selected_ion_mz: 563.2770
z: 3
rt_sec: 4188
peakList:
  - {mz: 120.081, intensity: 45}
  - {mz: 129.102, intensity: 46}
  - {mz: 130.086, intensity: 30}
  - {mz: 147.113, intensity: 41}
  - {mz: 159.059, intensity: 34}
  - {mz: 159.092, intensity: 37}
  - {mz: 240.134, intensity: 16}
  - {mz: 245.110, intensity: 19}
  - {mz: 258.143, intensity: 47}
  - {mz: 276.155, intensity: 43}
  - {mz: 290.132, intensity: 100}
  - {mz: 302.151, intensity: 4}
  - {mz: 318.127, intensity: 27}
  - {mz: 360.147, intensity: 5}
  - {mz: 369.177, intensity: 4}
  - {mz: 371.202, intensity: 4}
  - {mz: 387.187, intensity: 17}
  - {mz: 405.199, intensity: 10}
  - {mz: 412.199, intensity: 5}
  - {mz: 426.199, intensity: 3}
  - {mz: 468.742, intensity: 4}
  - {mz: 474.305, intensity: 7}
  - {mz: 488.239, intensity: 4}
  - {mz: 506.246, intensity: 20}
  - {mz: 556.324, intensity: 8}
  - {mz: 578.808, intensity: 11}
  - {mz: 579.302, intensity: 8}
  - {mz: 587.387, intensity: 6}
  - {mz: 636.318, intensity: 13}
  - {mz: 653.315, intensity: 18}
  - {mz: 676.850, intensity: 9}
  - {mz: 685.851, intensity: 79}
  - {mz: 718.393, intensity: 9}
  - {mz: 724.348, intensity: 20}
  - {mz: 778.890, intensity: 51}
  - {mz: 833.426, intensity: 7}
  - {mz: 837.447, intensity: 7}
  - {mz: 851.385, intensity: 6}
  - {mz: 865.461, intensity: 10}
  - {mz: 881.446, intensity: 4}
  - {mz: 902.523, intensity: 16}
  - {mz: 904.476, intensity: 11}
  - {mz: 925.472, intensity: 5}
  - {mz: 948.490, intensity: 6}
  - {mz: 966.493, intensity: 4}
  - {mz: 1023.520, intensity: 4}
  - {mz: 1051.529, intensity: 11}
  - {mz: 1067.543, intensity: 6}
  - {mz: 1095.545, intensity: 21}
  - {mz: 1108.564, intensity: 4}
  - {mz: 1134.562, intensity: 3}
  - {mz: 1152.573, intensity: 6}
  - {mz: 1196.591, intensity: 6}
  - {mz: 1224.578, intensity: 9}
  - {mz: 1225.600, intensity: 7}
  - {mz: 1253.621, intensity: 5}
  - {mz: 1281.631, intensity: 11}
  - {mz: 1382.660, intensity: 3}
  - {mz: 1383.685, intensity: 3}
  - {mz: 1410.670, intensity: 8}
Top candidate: MWVDRYLAFTEEK
Certainty: very strong
Mods: none; Elemental formula: C78H114N18O22S; Calculated mass: 1686.8076 Da; Error: +0.9 ppm; Share of listed intensity explained: 71%; Backbone bonds with an ion: 11 of 12; Protein match: AT-rich interactive domain-containing protein 1A (Arid1a, A2BH40); Observed mass: 1686.809 Da; Order not shown by the fragments: R5-Y6
Ions assigned:
- 120.081: imm. F
- 129.102: y1-H2O
- 130.086: y1-NH3
- 147.113: y1
- 159.092: imm. W
- 245.110: y4-NH3++
- 258.143: y2-H2O
- 276.155: y2
- 290.132: a2
- 318.127: b2
- 371.202: internal VDR
- 387.187: y3-H2O
- 405.199: y3
- 426.199: b6++
- 488.239: y4-H2O
- 506.246: y4
- 578.808: y9++
- 636.318: y10++
- 653.315: y5
- 676.850: y11-H2O++
- 685.851: y11++
- 724.348: y6
- 778.890: y12++
- 851.385: b6
- 1253.621: y10-H2O

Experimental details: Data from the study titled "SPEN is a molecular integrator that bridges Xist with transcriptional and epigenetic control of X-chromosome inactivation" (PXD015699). Material from Mus musculus was analysed. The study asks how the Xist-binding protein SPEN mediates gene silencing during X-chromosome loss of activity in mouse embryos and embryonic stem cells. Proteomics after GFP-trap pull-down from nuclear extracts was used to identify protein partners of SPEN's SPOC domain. Sample conditions: material: nuclear extract; extract: GFP-trap immunoprecipitate. The enzyme used for digestion was trypsin. Peptides were fragmented with HCD and the spectra were recorded on Q Exactive HF-X.